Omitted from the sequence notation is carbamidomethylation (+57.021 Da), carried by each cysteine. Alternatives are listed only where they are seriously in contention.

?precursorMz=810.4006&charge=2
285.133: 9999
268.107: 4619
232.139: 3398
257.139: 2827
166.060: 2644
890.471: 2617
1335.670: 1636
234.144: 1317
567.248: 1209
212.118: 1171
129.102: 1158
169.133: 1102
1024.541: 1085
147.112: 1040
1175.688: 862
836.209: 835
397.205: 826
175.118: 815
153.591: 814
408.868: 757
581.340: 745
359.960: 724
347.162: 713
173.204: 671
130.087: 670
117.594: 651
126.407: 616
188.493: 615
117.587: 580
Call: FHPVDNESLLAYSK
How sure: high, 90%
Modified residues: none | Precursor error: -7.7 ppm | Bond coverage: 5 of 13 | Order taken from the database: F1-H2, P3-D5, N6-A11
What each peak is: y1-H2O (129.102); y1-NH3 (130.087); y1 (147.112); y2 (234.144); a2 (257.139); b2 (285.133); y3 (397.205); y9 (1024.541); y12 (1335.670)

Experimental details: Organism: Nitrospira moscoviensis. Conditions of this sample: run type: fraction series; strain: M-1; genome: NZ_CP011801.1; material: cells; medium: NOB mineral salts medium with nitrite; setting: membrane bioreactor, steady state; extract: soluble protein fraction, high pH reversed-phase fractionated; fraction: high pH fraction 8. Digestion enzyme: trypsin. The mass spectrometer was Q Exactive.